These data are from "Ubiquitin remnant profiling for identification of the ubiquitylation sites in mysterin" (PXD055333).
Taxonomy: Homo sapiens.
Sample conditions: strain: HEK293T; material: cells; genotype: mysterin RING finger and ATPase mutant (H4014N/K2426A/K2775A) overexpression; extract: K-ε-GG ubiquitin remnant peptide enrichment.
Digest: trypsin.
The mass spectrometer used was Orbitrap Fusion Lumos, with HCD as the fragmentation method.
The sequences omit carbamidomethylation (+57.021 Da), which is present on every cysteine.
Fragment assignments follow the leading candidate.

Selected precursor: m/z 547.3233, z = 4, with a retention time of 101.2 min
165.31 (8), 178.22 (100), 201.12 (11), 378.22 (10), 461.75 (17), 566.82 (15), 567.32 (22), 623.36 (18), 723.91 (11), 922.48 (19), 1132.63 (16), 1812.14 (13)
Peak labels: y8 = 922.48; y8++ = 461.75; y10 = 1132.63; y10++ = 566.82; y10+++ = 378.22; y11++ = 623.36
Shortlist:
  SSINILLSLLPLPHHFGTVK - possible, 60%
Observed mass: 2185.264 Da